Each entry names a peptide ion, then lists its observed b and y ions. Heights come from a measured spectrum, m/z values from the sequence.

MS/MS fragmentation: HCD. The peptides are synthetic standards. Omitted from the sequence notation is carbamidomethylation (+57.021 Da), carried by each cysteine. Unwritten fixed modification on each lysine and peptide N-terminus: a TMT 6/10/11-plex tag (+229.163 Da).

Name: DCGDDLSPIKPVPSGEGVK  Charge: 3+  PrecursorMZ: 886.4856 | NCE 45
peak 345.20 / 29.0 b1+, peak 376.28 / 41.0 y1+, peak 475.34 / 7.0 y2+, peak 505.23 / 10.0 b2+, peak 532.37 / 24.0 y3+, peak 562.25 / 5.0 b3+,
peak 661.41 / 5.0 y4+, peak 677.28 / 32.0 b4+, peak 718.43 / 13.0 y5+, peak 728.45 / 1.0 y10++, peak 780.41 / 7.0 b10++, peak 792.30 / 100.0 b5+,
peak 805.46 / 12.0 y6+, peak 828.94 / 1.0 b11++, peak 902.51 / 48.0 y7+, peak 905.39 / 22.0 b6+, peak 992.42 / 31.0 b7+, peak 1001.58 / 4.0 y8+,
peak 1089.47 / 5.0 b8+, peak 1098.64 / 10.0 y9+, peak 1202.56 / 8.0 b9+

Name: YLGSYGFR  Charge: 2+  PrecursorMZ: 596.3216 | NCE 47
peak 175.12 / 100.0 y1+, peak 322.19 / 11.0 y2+, peak 379.21 / 10.0 y3+, peak 393.23 / 83.0 b1+, peak 506.32 / 33.0 b2+, peak 542.27 / 11.0 y4+,
peak 563.34 / 57.0 b3+, peak 650.37 / 62.0 b4+, peak 686.33 / 17.0 y6+, peak 799.41 / 11.0 y7+, peak 813.43 / 8.0 b5+, peak 870.46 / 10.0 b6+,
peak 1017.52 / 4.0 b7+

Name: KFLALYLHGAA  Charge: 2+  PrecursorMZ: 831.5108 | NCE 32
peak 355.17 / 42.0 y4+, peak 468.26 / 7.0 y5+, peak 516.35 / 46.0 b5++, peak 587.43 / 8.0 b1+, peak 597.89 / 100.0 b6++, peak 631.32 / 2.0 y6+,
peak 654.43 / 69.0 b7++, peak 722.96 / 26.0 b8++, peak 734.50 / 4.0 b2+, peak 744.40 / 2.0 y7+, peak 751.47 / 37.0 b9++, peak 786.99 / 19.0 b10++,
peak 815.44 / 2.0 y8+, peak 847.58 / 8.0 b3+, peak 918.62 / 13.0 b4+, peak 1031.70 / 20.0 b5+, peak 1194.77 / 29.0 b6+, peak 1307.85 / 26.0 b7+

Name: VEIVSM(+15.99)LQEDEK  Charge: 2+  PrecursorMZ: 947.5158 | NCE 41
peak 329.24 / 43.0 b1+, peak 376.28 / 31.0 y1+, peak 458.28 / 100.0 b2+, peak 505.32 / 35.0 y2+, peak 571.37 / 47.0 b3+, peak 620.35 / 11.0 y3+,
peak 670.43 / 23.0 b4+, peak 749.39 / 8.0 y4+, peak 757.47 / 17.0 b5+, peak 877.45 / 6.0 y5+, peak 904.50 / 1.0 b6+, peak 990.53 / 5.0 y6+

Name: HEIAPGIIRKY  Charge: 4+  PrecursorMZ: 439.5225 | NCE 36
peak 184.12 / 5.0 b1++, peak 248.64 / 16.0 b2++, peak 305.18 / 6.0 b3++, peak 340.70 / 1.0 b4++, peak 359.23 / 6.0 y7+++, peak 367.23 / 48.0 b1+,
peak 404.77 / 2.0 y4++, peak 461.31 / 4.0 y5++, peak 489.82 / 39.0 y6++, peak 496.27 / 84.0 b2+, peak 538.34 / 100.0 y7++, peak 539.34 / 15.0 y2+,
peak 573.86 / 32.0 y8++, peak 609.36 / 12.0 b3+, peak 630.41 / 4.0 y9++, peak 680.39 / 5.0 b4+, peak 694.93 / 1.0 y10++, peak 695.44 / 2.0 y3+,
peak 978.63 / 2.0 y6+

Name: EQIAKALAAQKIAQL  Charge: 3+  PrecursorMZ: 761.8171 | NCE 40
peak 132.10 / 3.0 y1+, peak 260.16 / 5.0 y2+, peak 359.21 / 92.0 b1+, peak 487.27 / 100.0 b2+, peak 514.83 / 73.0 b5++, peak 536.34 / 34.0 y8++,
peak 550.35 / 85.0 b6++, peak 592.88 / 25.0 y9++, peak 600.36 / 47.0 b3+, peak 606.89 / 66.0 b7++, peak 628.40 / 23.0 y10++, peak 642.41 / 81.0 b8++,
peak 671.39 / 38.0 b4+, peak 677.93 / 36.0 b9++, peak 741.96 / 48.0 b10++, peak 801.54 / 18.0 y5+, peak 807.03 / 6.0 y11++, peak 899.09 / 14.0 y13++,
peak 920.58 / 5.0 b11++, peak 929.60 / 11.0 y6+, peak 963.12 / 5.0 y14++, peak 977.13 / 2.0 b12++, peak 1000.64 / 20.0 y7+, peak 1012.65 / 2.0 b13++,
peak 1028.65 / 14.0 b5+, peak 1071.67 / 19.0 y8+, peak 1099.69 / 13.0 b6+, peak 1184.76 / 10.0 y9+, peak 1212.77 / 11.0 b7+, peak 1255.79 / 12.0 y10+,
peak 1283.81 / 11.0 b8+, peak 1354.85 / 6.0 b9+, peak 1482.90 / 5.0 b10+

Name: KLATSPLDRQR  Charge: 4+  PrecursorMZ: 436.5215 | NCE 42
peak 175.12 / 100.0 y1+, peak 192.11 / 2.0 y4+++, peak 230.14 / 83.0 y3++, peak 287.66 / 4.0 y4++, peak 294.22 / 44.0 b1++, peak 303.18 / 44.0 y2+,
peak 350.76 / 53.0 b2++, peak 386.28 / 84.0 b3++, peak 392.72 / 16.0 y6++, peak 436.24 / 76.0 y7++, peak 436.80 / 64.0 b4++, peak 459.28 / 20.0 y3+,
peak 480.32 / 78.0 b5++, peak 480.97 / 4.0 b9+++, peak 486.76 / 10.0 y8++, peak 522.28 / 9.0 y9++, peak 523.66 / 5.0 b10+++, peak 574.31 / 2.0 y4+,
peak 578.83 / 13.0 y10++, peak 585.39 / 2.0 b7++, peak 587.43 / 6.0 b1+, peak 642.90 / 6.0 b8++, peak 784.44 / 6.0 y6+